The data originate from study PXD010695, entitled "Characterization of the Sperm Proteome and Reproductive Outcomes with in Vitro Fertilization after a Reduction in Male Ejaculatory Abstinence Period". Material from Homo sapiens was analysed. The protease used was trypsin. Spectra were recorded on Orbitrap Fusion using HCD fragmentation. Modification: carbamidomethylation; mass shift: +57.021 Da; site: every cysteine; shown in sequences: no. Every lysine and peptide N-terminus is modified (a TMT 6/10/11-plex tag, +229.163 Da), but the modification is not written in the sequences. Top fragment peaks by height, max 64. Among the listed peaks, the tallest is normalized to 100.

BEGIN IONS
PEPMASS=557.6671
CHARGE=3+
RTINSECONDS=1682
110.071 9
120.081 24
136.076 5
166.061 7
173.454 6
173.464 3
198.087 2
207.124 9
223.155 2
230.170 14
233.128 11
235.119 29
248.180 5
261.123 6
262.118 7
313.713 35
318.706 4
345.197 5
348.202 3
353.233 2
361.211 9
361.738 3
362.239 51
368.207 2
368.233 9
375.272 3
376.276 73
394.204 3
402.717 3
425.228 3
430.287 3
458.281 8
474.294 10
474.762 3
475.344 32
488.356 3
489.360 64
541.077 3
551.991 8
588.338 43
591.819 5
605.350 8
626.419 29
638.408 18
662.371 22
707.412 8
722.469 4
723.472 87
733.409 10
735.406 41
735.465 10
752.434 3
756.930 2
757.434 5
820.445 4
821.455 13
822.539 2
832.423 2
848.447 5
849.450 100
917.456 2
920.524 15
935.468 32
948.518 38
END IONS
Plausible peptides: {"MLNFNVPHIK": "99%"}
Formula: C72[13C]8H129N17[15N]2O17S
Error: +3.1 ppm
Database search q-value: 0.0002
Measured neutral mass: 1669.979 Da
Matched peaks: y1 at 376.276 | y2 at 489.360 | y3 at 626.419 | y3^2 at 313.713 | y4 at 723.472 | y4^2 at 362.239 | y5 at 822.539 | b1 at 361.211 | b2 at 474.294 | b3 at 588.338 | b4 at 735.406 | b5 at 849.450 | b6 at 948.518 | b8^2 at 591.819 | b5-NH3 at 832.423 | a4 at 707.412 | a5 at 821.455 | a6 at 920.524 | precursor-NH3^3 at 551.991 | int. PH-CO at 207.124 | int. PH at 235.119 | int. NF at 262.118 | int. PHI at 348.202 | immonium H at 110.071 | immonium F at 120.081 | whole tag at 230.170
Probable second peptide in the scan: DIFGASDPYVK [z=3] - b2 at 458.281 | y2 at 475.344 | b3 at 605.350 | y3 at 638.408 | b4 at 662.371 | b5 at 733.409 | y4 at 735.465 | b6 at 820.445 | b7 at 935.468